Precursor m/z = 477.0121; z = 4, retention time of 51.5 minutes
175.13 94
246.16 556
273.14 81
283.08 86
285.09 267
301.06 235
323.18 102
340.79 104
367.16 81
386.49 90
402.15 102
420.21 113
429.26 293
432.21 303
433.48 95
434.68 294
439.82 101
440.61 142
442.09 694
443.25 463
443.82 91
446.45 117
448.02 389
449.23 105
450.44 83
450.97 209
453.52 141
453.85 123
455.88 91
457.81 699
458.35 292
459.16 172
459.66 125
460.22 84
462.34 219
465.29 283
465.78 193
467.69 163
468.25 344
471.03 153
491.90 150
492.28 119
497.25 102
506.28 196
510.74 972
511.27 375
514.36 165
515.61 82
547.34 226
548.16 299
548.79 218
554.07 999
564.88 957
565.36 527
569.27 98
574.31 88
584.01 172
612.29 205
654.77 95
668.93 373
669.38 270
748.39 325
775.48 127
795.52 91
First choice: [TMTpro]-LESNHPALGIHADAR, almost certain, 99%
Formula: C76[13C]7H134N24[15N]2O25 | Calculated monoisotopic mass: 1904.0189 Da | Bonds covered: 10 of 14 | From protein: Acetolactate synthase large subunit (KY5_2907c, A0A291Q8W4) | Organism: Streptomyces formicae | Measured neutral mass: 1904.019 Da
Labelled peaks: 175.13 y1, 246.16 y2, 432.21 y4, 462.34 y9(2+), 510.74 y10(2+), 547.34 b2, 554.07 b13(3+), 569.27 y5, 584.01 b8(2+), 612.29 b9(2+), 668.93 b10(2+), 748.39 b4

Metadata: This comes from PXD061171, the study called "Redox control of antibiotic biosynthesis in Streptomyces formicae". The sample was prepared from Streptomyces formicae. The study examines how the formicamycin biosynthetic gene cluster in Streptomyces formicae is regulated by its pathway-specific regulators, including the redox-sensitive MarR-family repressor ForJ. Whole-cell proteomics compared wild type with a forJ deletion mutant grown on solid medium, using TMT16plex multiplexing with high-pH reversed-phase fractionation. Experimental condition: material: whole-cell biomass; medium: SFM agar; time: 5 days growth. The peptides come from proteins digested with trypsin. The mass spectrometer used was Orbitrap Eclipse, with CID as the fragmentation method. Low-resolution MS/MS; allow 0.5 m/z on fragment masses.